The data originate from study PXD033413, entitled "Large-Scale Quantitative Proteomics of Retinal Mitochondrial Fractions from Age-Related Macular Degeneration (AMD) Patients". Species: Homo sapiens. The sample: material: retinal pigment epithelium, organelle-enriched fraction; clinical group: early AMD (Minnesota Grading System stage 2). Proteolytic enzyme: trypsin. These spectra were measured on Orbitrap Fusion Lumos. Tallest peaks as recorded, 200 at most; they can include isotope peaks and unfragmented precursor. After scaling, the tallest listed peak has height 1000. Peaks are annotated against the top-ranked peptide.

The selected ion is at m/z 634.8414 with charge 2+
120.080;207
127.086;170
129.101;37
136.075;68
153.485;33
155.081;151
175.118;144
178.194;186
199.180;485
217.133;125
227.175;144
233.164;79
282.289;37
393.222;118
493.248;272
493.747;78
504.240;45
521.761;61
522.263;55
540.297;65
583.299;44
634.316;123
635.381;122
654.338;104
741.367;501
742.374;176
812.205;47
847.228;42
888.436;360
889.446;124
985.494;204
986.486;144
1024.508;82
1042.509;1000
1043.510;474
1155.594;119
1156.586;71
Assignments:
120.080 → immonium F
127.086 → internal GP-CO
155.081 → internal GP
175.118 → y1
199.180 → a2
227.175 → b2
393.222 → y3
493.248 → y8^2
493.747 → y8^2+i
521.761 → y9^2
522.263 → y9^2+i
540.297 → y4
654.338 → y5
741.367 → y6
742.374 → y6+i
888.436 → y7
889.446 → y7+i
985.494 → y8
1024.508 → y9-H2O
1042.509 → y9
1043.510 → y9+i
1155.594 → y10
Plausible peptides:
1. ILGPFSNFFAR, probability 0.99
Modified residues: none
Formula: C62H89N15O14
Share of listed intensity explained: 81%
Bond coverage: 9 of 10
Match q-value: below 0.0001
From protein: TBC1 domain family member 14 (TBC1D14, Q9P2M4)
Location: 231-241
Organism: Homo sapiens
Measured neutral mass: 1267.668 Da
Stretches of unproven order: F9-A10